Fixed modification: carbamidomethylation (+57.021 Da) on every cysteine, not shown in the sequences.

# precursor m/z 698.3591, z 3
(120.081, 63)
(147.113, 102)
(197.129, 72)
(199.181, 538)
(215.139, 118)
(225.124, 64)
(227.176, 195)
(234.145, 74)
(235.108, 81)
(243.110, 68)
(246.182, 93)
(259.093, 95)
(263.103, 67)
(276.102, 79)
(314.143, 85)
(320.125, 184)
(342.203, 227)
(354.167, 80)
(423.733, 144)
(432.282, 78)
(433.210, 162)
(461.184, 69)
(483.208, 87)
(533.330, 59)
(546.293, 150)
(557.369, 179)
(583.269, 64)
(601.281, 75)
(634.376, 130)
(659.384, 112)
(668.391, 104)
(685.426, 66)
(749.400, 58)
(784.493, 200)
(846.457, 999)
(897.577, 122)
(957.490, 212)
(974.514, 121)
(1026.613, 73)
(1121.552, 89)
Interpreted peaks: 147.113 [y1], 246.182 [y2], 432.282 [y4], 533.330 [y5], 634.376 [y6], 749.400 [y7], 846.457 [y8], 423.733 [y8²⁺], 974.514 [y9], 1121.552 [y10], 227.176 [b2], 342.203 [b3], 546.293 [b5], 957.490 [y9-NH3], 199.181 [a2], 235.108 [int. DF-CO], 243.110 [int. NQ], 263.103 [int. DF], 276.102 [int. QM[+15.9949]], 314.143 [int. ANQ], 320.125 [int. DFG], 433.210 [int. IDFG], 461.184 [int. ANQM[+15.9949]], 601.281 [int. PDTTSV], 120.081 [F immonium]
Best hit: LIDFGIANQM[+15.9949]QPDTTSVVK
Probability correct: 99%
Mods: oxidation on M10; Calculated mass: 2092.0511 Da; Matched intensity: 73%; Bond coverage: 12 of 18; Taxon: Homo sapiens; Observed mass: 2092.055 Da; Residues the ladder does not order: F4-G5, I6-Q9, S16-V17

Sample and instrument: Species: Homo sapiens. The peptides result from digestion with trypsin. Tandem mass spectra were obtained by HCD.